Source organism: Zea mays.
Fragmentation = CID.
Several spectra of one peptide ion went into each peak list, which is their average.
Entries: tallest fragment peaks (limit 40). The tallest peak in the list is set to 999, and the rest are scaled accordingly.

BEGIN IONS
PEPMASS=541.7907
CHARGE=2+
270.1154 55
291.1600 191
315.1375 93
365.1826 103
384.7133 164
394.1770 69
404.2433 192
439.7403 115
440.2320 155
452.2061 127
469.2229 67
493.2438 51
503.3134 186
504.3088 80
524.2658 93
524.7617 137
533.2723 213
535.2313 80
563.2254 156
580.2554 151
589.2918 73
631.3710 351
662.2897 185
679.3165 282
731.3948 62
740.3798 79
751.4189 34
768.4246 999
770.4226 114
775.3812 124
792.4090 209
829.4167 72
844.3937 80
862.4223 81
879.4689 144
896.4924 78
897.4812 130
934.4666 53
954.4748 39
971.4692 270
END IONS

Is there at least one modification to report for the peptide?
No reportable modification.

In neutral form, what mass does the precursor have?
Multiplying (m/z − 1.00728) by 2 gives a neutral mass of 1081.567 Da.

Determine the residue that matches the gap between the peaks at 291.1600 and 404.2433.
The step is 113.0833; leucine or isoleucine (L/I) has residue mass 113.0841 and matches it.

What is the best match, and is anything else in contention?
WQHQVISGK (0.99)

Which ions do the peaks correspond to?
y3 291.1600
b2 315.1375
int(HQV) 365.1826
y7 2+ 384.7133
int(QHQ) 394.1770
y4 404.2433
y8-H2O 2+ 439.7403
b7 2+ 440.2320
b3 452.2061
int(QHQV) 493.2438
y5 503.3134
y5 M+1 504.3088
p-NH3 2+ 533.2723
b4-NH3 563.2254
b4 580.2554
y6 631.3710
b5-NH3 662.2897
b5 679.3165
y7-NH3 751.4189
y7 768.4246
b6-NH3 775.3812
b6 792.4090
b7-NH3 862.4223
b7 879.4689
y8 896.4924